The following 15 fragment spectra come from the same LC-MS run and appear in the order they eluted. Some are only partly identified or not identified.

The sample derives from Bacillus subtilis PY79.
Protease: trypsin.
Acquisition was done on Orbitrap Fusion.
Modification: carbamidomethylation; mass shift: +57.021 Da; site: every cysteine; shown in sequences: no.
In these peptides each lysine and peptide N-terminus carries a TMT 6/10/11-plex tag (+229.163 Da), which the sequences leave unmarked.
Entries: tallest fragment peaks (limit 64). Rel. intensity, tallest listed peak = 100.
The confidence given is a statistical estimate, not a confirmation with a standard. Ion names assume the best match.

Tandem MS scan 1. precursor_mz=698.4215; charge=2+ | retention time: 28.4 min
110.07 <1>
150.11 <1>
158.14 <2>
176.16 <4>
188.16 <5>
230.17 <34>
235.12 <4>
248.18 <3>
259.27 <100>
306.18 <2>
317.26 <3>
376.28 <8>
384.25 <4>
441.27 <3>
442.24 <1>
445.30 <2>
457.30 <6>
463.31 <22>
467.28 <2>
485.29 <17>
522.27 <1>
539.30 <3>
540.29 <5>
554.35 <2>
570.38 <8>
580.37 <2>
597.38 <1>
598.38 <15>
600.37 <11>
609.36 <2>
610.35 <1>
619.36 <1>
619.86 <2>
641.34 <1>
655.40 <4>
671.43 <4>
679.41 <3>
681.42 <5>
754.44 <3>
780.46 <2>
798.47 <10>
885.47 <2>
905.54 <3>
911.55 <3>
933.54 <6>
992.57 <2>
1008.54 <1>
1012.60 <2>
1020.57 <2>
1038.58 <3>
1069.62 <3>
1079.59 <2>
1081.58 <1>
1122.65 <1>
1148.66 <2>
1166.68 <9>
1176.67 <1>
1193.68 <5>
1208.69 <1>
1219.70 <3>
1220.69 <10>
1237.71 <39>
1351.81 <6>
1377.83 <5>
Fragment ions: 376.28 (y1), 463.31 (y2), 600.37 (y3), 798.47 (y5), 911.55 (y6), 1012.60 (y7), 1069.62 (y8), 384.25 (b2), 485.29 (b3), 598.38 (b4), 933.54 (b7), 1020.57 (b8), 445.30 (y2-H2O), 679.41 (y4-H2O), 780.46 (y5-H2O), 467.28 (b3-H2O), 580.37 (b4-H2O), 681.42 (b5-H2O), 457.30 (a3), 570.38 (a4), 905.54 (a7), 992.57 (a8), 110.07 (imm. H), 230.17 (intact tag)
Proposed peptide: PGTITPHSK
ID confidence: confident
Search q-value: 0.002; Protein's organism: Bacillus subtilis

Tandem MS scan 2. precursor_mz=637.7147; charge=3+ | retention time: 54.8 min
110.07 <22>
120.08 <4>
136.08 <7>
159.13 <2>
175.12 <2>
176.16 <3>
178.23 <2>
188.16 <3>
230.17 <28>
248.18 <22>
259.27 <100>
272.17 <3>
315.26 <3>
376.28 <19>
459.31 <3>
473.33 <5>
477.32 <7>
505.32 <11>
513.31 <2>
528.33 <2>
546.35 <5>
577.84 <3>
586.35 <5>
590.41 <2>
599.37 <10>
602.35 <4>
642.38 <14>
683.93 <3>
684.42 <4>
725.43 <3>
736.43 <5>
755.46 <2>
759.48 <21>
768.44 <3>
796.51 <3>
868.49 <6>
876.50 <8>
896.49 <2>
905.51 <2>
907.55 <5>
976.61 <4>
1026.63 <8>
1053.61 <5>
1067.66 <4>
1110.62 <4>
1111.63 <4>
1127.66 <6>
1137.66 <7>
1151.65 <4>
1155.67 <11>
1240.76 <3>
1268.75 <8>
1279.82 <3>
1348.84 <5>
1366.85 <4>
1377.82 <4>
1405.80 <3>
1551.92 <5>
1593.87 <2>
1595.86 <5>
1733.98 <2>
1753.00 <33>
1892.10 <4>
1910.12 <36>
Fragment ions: 376.28 (y1), 505.32 (y2), 642.38 (y3), 755.46 (y4), 759.48 (b3), 577.84 (b6++), 110.07 (imm. H), 120.08 (imm. F), 230.17 (intact tag)
Proposed peptide: GKDFFTLHEK as its M+2 isotope
ID confidence: confident
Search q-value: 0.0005; Protein's organism: Bacillus subtilis

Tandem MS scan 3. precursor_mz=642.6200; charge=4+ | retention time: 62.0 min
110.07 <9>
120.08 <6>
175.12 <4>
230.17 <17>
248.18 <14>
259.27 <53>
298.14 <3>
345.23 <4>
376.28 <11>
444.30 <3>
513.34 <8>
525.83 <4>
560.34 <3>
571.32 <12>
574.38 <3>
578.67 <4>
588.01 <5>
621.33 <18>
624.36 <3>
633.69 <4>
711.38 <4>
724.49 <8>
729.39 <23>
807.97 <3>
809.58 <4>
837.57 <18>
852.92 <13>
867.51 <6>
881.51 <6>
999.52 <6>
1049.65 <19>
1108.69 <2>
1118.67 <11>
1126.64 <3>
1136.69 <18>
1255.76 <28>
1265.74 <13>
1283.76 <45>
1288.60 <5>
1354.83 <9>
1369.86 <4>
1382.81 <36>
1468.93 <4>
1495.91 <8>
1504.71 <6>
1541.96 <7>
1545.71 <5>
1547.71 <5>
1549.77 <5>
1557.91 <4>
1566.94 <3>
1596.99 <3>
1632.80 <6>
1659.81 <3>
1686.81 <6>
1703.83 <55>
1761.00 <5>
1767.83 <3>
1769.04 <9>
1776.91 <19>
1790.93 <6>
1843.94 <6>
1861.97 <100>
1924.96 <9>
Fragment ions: 175.12 (y1), 345.23 (y3), 571.32 (y5), 729.39 (y7), 999.52 (y10), 724.49 (b2), 837.57 (b3), 1049.65 (b5), 1136.69 (b6), 1283.76 (b7), 1382.81 (b8), 1495.91 (b9), 1566.94 (b10), 711.38 (y7-H2O), 1118.67 (b6-H2O), 1265.74 (b7-H2O), 809.58 (a3), 1108.69 (a6), 1255.76 (a7), 1354.83 (a8), 298.14 (int PEA), 110.07 (imm. H), 120.08 (imm. F), 230.17 (intact tag)
Proposed peptide: KHLPDSFVIAGNVGTPEAVR as its M+2 isotope
ID confidence: confident
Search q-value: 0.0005; Protein's organism: Bacillus subtilis

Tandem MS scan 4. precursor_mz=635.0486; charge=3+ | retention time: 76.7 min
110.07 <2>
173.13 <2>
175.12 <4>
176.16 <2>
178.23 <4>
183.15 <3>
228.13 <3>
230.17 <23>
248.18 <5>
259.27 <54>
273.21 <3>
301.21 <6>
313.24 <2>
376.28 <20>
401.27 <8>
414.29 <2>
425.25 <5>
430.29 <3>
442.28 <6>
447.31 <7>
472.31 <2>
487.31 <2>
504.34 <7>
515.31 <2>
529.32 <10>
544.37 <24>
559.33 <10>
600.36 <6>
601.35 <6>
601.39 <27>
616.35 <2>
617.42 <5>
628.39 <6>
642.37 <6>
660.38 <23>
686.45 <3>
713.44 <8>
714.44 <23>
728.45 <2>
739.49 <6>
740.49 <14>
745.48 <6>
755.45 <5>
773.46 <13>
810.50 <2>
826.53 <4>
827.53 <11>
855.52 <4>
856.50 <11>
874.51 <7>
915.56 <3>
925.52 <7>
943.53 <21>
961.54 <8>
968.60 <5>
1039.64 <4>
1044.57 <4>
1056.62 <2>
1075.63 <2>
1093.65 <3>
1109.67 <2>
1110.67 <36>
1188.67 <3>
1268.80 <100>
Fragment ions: 376.28 (y1), 447.31 (y2), 544.37 (y3), 601.39 (y4), 529.32 (y13+++), 430.29 (b2), 559.33 (b3), 660.38 (b4), 773.46 (b5), 874.51 (b6), 961.54 (b7), 1188.67 (b9), 642.37 (b4-H2O), 755.45 (b5-H2O), 856.50 (b6-H2O), 943.53 (b7-H2O), 1056.62 (b8-H2O), 230.17 (intact tag)
Proposed peptide: SIETLTSINIGPAK as its M+1 isotope
ID confidence: confident
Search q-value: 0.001; Protein's organism: Bacillus subtilis

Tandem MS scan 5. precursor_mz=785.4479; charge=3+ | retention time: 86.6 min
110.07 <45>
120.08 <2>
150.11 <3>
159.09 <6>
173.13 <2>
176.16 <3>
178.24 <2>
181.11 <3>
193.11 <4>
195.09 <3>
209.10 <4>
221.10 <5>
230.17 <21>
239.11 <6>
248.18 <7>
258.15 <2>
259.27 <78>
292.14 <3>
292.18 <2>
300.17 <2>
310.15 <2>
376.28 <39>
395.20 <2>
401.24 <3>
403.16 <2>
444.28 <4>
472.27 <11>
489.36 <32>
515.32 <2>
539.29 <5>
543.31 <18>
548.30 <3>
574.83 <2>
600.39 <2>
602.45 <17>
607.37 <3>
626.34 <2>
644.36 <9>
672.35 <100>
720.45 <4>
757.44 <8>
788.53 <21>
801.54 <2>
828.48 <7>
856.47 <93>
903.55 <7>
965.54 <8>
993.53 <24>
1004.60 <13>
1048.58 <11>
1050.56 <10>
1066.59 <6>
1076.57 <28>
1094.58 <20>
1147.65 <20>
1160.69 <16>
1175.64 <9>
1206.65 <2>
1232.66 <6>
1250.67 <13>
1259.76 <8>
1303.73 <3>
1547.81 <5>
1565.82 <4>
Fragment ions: 376.28 (y1), 489.36 (y2), 602.45 (y3), 788.53 (y4), 903.55 (y5), 1004.60 (y6), 1160.69 (y8), 1259.76 (y9), 401.24 (b2), 472.27 (b3), 543.31 (b4), 672.35 (b5), 856.47 (b7), 993.53 (b8), 1094.58 (b9), 1250.67 (b11), 1565.82 (b14), 1076.57 (b9-H2O), 1175.64 (b10-H2O), 1232.66 (b11-H2O), 1547.81 (b14-H2O), 444.28 (a3), 515.32 (a4), 644.36 (a5), 828.48 (a7), 965.54 (a8), 1066.59 (a9), 181.11 (int AH-CO), 209.10 (int AH), 221.10 (int HT-H2O), 239.11 (int HT), 258.15 (int TVG), 292.14 (int AHT-H2O), 300.17 (int WL), 310.15 (int AHT), 395.20 (int HTVG), 403.16 (int TDW), 110.07 (imm. H), 159.09 (imm. W), 230.17 (intact tag)
Proposed peptide: GNAAEIAHTVGVTDWLIK as its M+1 isotope
ID confidence: confident
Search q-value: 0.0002; Protein's organism: Bacillus subtilis

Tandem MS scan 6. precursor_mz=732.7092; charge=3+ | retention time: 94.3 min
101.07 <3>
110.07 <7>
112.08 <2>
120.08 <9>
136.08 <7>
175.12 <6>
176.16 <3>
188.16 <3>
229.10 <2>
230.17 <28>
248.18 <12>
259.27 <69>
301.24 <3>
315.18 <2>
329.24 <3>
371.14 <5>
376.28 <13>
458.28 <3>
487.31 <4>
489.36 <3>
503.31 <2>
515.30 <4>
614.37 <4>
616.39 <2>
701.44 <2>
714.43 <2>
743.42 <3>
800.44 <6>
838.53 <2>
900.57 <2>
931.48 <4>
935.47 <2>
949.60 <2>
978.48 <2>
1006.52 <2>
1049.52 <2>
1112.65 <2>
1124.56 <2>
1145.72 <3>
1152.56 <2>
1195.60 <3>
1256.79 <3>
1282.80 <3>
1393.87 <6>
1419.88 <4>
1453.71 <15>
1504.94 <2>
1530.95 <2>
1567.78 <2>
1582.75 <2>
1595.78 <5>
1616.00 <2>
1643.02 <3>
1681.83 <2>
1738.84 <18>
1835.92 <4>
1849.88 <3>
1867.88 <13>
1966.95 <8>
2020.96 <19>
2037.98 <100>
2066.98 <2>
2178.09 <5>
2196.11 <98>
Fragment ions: none
Proposed peptide: unassigned

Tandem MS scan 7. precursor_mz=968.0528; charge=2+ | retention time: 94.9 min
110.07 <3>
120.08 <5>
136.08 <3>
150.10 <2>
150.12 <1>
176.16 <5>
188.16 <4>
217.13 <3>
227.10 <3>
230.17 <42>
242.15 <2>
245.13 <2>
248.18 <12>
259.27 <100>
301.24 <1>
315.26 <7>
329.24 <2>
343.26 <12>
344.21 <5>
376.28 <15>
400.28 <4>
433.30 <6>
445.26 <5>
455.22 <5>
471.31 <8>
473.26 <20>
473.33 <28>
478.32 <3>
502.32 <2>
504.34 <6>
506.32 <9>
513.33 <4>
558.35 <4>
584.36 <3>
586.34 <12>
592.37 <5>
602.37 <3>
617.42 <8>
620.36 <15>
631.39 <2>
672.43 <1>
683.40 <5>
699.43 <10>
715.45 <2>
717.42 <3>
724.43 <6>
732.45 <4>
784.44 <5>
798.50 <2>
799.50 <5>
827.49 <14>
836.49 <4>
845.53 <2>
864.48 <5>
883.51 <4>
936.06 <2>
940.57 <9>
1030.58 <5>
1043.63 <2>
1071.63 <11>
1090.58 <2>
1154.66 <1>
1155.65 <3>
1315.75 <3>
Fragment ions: 376.28 (y1), 433.30 (y2), 504.34 (y3), 617.42 (y4), 732.45 (y5), 845.53 (y6), 1071.63 (y8), 1315.75 (y10), 343.26 (b1), 506.32 (b2), 620.36 (b3), 717.42 (b4), 864.48 (b5), 1090.58 (b7), 315.26 (a1), 478.32 (a2), 592.37 (a3), 836.49 (a5), 242.15 (int IAG), 455.22 (int PEID), 120.08 (imm. F), 136.08 (imm. Y), 230.17 (intact tag)
Proposed peptide: LYNPFPEIDIAGK
ID confidence: confident
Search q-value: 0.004; Protein's organism: Bacillus subtilis

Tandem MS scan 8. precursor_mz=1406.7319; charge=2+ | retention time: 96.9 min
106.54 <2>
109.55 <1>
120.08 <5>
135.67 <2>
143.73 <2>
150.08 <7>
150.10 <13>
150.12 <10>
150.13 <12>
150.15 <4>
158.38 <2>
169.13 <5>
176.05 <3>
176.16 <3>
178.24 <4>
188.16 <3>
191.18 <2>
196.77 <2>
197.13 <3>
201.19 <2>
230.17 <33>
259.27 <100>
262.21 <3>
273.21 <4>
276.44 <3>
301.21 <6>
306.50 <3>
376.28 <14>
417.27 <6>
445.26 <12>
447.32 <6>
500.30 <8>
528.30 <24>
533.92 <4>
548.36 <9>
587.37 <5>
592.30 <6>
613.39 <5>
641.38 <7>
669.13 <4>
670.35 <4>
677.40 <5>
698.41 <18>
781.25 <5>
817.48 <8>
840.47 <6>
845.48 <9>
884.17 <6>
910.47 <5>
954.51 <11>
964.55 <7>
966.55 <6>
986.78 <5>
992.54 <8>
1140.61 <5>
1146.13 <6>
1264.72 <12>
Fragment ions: 376.28 (y1), 447.32 (y2), 548.36 (y3), 677.40 (y4), 840.47 (y5), 954.51 (y6), 301.21 (b1), 445.26 (b3), 592.30 (b4), 528.30 (b4-CH4SO), 641.38 (b5-CH4SO), 698.41 (b6-CH4SO), 845.48 (b7-CH4SO), 992.54 (b8-CH4SO), 273.21 (a1), 417.27 (a3), 120.08 (imm. F), 230.17 (intact tag)
Proposed peptide: AGSM(ox)IGFFFTNEPVINYETAK as its M+2 isotope
ID confidence: fairly confident
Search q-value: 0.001; Protein's organism: Bacillus subtilis

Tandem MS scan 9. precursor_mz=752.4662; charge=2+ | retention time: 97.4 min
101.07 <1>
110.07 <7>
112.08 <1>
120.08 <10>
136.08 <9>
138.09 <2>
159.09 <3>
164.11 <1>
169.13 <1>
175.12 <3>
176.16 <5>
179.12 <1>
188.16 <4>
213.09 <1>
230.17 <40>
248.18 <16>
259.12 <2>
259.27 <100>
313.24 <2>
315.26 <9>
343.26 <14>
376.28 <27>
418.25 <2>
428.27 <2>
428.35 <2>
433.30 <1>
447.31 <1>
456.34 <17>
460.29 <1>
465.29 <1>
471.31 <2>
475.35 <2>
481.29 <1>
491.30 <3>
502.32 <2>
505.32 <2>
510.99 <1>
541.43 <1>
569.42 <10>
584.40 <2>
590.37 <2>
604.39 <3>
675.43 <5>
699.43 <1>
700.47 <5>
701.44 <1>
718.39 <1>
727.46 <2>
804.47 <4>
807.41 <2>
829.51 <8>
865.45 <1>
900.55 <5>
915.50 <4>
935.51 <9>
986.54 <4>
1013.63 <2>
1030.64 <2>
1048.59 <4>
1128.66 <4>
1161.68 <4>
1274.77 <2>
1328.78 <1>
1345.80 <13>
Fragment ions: 376.28 (y1), 491.30 (y2), 604.39 (y3), 675.43 (y4), 804.47 (y5), 935.51 (y6), 1048.59 (y7), 1161.68 (y8), 343.26 (b1), 456.34 (b2), 569.42 (b3), 700.47 (b4), 829.51 (b5), 900.55 (b6), 1013.63 (b7), 1128.66 (b8), 315.26 (a1), 428.35 (a2), 541.43 (a3), 230.17 (intact tag)
Proposed peptide: LLIMEALDK
ID confidence: confident
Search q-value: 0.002; Protein's organism: Bacillus subtilis

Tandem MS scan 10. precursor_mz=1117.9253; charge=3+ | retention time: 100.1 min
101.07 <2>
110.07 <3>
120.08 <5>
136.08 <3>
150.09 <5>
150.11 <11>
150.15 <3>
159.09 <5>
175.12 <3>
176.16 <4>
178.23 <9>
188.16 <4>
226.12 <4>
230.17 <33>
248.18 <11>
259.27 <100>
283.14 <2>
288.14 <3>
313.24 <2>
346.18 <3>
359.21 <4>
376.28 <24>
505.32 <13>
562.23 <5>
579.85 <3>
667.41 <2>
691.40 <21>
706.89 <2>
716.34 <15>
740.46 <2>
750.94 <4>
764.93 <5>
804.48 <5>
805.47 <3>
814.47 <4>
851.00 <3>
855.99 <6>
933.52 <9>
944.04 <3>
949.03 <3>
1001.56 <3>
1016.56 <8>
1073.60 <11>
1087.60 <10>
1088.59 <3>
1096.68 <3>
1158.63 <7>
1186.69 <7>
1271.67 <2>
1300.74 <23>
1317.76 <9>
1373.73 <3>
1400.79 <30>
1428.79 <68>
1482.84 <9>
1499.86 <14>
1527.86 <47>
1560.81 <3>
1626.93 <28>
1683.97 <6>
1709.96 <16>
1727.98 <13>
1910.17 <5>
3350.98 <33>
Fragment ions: 376.28 (y1), 505.32 (y2), 691.40 (y3), 804.48 (y4), 933.52 (y5), 359.21 (b1), 716.34 (b4), 1073.60 (b5), 1186.69 (b6), 1428.79 (b8), 1527.86 (b9), 1626.93 (b10), 1727.98 (b11), 1016.56 (y6-CH4SO), 1087.60 (y7-CH4SO), 1373.73 (y10-CH4SO), 1709.96 (b11-H2O), 1400.79 (a8), 1499.86 (a9), 288.14 (int TW), 101.07 (imm. Q), 159.09 (imm. W), 230.17 (intact tag)
Proposed peptide: ENQDKINQVVTWSQAAM(ox)EIWEK as its M+1 isotope
ID confidence: fairly confident
Runners-up: ENQDKINQVVTWSQ(deam)AAM(ox)EIWEK, doubtful; ENQDKINQVVTW(ox)SQAAMEIWEK as its M+1 isotope, doubtful
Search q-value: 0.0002; Protein's organism: Bacillus subtilis

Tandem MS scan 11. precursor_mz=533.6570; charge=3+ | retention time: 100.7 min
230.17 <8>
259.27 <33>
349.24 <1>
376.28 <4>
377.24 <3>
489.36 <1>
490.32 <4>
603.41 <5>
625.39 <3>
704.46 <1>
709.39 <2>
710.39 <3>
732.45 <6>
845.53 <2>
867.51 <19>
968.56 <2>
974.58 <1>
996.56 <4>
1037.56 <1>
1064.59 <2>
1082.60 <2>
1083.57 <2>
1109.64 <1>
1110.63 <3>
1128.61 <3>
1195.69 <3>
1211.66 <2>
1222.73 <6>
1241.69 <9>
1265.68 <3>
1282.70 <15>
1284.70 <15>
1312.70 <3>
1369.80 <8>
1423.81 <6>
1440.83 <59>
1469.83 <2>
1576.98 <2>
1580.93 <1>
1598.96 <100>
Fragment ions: none
Proposed peptide: unidentified

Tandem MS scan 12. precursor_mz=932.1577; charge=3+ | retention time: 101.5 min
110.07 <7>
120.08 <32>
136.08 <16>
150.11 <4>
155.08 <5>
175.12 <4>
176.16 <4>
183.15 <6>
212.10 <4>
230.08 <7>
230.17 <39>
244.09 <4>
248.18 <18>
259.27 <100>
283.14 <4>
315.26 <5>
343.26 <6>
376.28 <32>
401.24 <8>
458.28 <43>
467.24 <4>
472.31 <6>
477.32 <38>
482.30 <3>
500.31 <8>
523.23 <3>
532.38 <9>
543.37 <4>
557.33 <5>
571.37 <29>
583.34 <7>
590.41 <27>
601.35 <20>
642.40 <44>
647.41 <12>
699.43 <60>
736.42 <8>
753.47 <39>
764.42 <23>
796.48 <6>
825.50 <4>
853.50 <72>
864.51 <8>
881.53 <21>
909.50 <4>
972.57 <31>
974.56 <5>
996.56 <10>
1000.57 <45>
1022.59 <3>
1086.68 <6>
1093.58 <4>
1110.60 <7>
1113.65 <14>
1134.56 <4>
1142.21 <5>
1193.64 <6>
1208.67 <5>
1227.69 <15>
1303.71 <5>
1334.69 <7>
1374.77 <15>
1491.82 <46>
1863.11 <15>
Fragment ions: 376.28 (y1), 477.32 (y2), 590.41 (y3), 753.47 (y4), 881.53 (y5), 996.56 (y6), 1110.60 (y7), 343.26 (b1), 458.28 (b2), 571.37 (b3), 642.40 (b4), 699.43 (b5), 796.48 (b6), 853.50 (b7), 1000.57 (b8), 1113.65 (b9), 1227.69 (b10), 1374.77 (b11), 864.51 (y5-NH3), 1093.58 (y7-NH3), 1193.64 (y8-CH4SO), 315.26 (a1), 543.37 (a3), 825.50 (a7), 972.57 (a8), 155.08 (int GP), 212.10 (int GPG), 244.09 (int N(deam)Q), 120.08 (imm. F), 136.08 (imm. Y), 230.17 (intact tag)
Proposed peptide: LDIAGPGFINFYM(ox)NN(deam)QYLTK
ID confidence: confident
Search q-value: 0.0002; Protein's organism: Bacillus subtilis

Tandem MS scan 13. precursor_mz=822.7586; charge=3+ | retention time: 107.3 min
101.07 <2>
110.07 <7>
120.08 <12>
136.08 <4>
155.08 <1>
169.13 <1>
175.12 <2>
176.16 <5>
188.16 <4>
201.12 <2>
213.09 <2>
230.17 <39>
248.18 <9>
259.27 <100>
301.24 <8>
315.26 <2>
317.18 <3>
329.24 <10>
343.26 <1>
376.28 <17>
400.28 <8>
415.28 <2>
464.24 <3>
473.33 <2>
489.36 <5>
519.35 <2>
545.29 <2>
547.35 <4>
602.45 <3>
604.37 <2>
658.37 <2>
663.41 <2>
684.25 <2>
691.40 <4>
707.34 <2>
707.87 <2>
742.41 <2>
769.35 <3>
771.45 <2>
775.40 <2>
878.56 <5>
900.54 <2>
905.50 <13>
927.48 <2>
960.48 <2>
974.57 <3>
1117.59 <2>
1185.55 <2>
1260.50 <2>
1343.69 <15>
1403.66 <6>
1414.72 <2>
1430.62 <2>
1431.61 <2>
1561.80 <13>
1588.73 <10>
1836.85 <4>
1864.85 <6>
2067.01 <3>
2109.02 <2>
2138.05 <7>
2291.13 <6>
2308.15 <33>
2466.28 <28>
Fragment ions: 376.28 (y1), 489.36 (y2), 602.45 (y3), 878.56 (y5), 1343.69 (y9), 1414.72 (y10), 707.87 (y10++), 1561.80 (y11), 960.48 (y15++), 2067.01 (y16), 2138.05 (y17), 329.24 (b1), 400.28 (b2), 547.35 (b3), 604.37 (b4), 691.40 (b5), 905.50 (b7), 1588.73 (b13), 1864.85 (b15), 301.24 (a1), 519.35 (a3), 663.41 (a5), 1836.85 (a15), 2466.28 (precursor), 120.08 (imm. F), 230.17 (intact tag)
Proposed peptide: VAFGSVDFAPCADFELLK plus a sodium ion in place of a proton (+21.982 Da), site not determined
ID confidence: fairly confident
Protein's organism: Bacillus subtilis

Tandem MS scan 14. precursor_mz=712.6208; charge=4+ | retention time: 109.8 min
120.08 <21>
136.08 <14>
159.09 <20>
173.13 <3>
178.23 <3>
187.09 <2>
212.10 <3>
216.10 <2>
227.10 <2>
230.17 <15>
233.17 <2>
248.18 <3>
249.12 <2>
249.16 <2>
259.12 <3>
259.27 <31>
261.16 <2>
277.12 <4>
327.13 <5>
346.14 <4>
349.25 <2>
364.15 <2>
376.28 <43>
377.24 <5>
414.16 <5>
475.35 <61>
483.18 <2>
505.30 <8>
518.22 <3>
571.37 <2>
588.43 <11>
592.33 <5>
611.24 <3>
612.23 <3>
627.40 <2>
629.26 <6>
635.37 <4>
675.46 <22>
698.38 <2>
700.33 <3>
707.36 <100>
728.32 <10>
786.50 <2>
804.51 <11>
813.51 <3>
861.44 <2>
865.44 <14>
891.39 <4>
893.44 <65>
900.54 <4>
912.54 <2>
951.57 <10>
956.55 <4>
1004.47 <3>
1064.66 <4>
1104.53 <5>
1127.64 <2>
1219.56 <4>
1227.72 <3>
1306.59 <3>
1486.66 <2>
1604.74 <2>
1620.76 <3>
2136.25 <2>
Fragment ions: 376.28 (y1), 475.35 (y2), 588.43 (y3), 675.46 (y4), 804.51 (y5), 951.57 (y6), 1064.66 (y7), 1227.72 (y8), 377.24 (b1), 505.30 (b2), 592.33 (b3), 707.36 (b4), 893.44 (b5), 1104.53 (b7), 1219.56 (b8), 1306.59 (b9), 1620.76 (b12), 786.50 (y5-H2O), 349.25 (a1), 865.44 (a5), 212.10 (int PN), 216.10 (int QS), 233.17 (int LF-CO), 249.12 (int FE-CO), 261.16 (int LF), 277.12 (int FE), 327.13 (int PNN(deam)), 346.14 (int FES-H2O), 364.15 (int FES), 414.16 (int PNN(deam)S), 629.26 (int PNN(deam)SSQ), 120.08 (imm. F), 136.08 (imm. Y), 159.09 (imm. W), 230.17 (intact tag)
Proposed peptide: FQSDWPNN(deam)SSQVYLFESLVK
ID confidence: fairly confident
Runners-up: FQSDWPN(deam)NSSQVYLFESLVK, doubtful
The fragments leave the site open.
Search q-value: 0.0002; Protein's organism: Bacillus subtilis

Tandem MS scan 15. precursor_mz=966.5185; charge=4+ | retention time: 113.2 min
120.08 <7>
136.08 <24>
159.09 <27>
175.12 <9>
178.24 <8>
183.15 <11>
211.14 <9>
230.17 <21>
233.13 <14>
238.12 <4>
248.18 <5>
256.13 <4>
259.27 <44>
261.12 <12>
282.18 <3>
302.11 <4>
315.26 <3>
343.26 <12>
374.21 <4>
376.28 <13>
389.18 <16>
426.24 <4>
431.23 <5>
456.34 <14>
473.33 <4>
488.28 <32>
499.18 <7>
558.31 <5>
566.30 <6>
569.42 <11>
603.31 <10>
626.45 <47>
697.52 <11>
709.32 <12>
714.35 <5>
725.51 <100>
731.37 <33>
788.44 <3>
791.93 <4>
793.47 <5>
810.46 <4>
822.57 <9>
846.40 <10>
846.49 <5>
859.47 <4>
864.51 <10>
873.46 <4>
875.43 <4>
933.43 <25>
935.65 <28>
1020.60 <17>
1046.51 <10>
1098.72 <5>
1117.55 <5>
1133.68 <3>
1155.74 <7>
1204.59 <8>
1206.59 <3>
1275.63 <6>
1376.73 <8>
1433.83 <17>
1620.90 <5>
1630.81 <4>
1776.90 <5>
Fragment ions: 175.12 (y1), 488.28 (y4), 603.31 (y5), 731.37 (y6), 846.40 (y7), 933.43 (y8), 1046.51 (y9), 1117.55 (y10), 1204.59 (y11), 1275.63 (y12), 343.26 (b1), 456.34 (b2), 569.42 (b3), 626.45 (b4), 725.51 (b5), 822.57 (b6), 935.65 (b7), 1098.72 (b8), 1155.74 (b9), 1433.83 (b11), 714.35 (y6-NH3), 315.26 (a1), 697.52 (a5), 183.15 (int PL-CO), 211.14 (int PL), 233.13 (int PY-CO), 238.12 (int PGT-H2O), 256.13 (int PGT), 261.12 (int PY), 302.11 (int DW), 374.21 (int PLY), 389.18 (int PYQ), 426.24 (int PGTVA), 431.23 (int PLYG), 499.18 (int YGYD), 709.32 (int PLYGYD), 136.08 (imm. Y), 159.09 (imm. W), 230.17 (intact tag)
Proposed peptide: IIIGVPLYGYDWIIPYQPGTVASAISN(deam)QN(deam)AIER
ID confidence: confident
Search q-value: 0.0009; Protein's organism: Bacillus subtilis